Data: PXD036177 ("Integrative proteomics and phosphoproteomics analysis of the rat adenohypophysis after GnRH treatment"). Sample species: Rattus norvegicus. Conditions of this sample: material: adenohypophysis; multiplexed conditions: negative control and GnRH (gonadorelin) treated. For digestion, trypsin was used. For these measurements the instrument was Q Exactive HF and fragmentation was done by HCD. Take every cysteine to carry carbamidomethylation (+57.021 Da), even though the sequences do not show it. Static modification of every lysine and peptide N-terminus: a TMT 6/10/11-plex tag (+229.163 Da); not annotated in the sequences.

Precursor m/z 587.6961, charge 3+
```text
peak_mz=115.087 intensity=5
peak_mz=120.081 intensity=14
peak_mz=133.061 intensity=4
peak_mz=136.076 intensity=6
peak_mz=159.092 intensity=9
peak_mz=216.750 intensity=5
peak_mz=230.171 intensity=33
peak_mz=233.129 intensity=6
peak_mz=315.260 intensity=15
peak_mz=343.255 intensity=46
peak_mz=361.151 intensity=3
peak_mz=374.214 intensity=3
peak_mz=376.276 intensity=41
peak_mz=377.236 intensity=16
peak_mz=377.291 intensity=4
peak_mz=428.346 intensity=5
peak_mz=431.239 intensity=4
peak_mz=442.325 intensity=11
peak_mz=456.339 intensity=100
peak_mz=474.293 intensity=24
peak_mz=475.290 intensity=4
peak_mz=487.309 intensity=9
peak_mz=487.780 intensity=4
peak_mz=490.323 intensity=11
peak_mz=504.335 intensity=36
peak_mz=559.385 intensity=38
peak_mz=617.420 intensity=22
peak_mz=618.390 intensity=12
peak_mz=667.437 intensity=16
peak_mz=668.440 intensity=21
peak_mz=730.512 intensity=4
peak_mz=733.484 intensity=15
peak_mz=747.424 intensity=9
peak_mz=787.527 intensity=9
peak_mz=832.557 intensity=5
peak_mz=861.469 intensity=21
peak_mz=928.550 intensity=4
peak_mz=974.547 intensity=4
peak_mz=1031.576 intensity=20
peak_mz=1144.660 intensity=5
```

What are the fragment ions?
m/z 120.081: imm F
m/z 230.171: cleaved tag
m/z 315.260: a1
m/z 343.255: b1
m/z 376.276: y1
m/z 487.309: y2-NH3
m/z 490.323: b2
m/z 504.335: y2
m/z 617.420: y3
m/z 747.424: b4
m/z 787.527: y5
m/z 861.469: b5
m/z 974.547: b6
m/z 1031.576: b7
m/z 1144.660: b8

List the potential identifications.
1) LFQENLGLLQK, probability 99%

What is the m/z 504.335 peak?
m/z 504.335: y2, the last 2 residues (QK), charge 1+.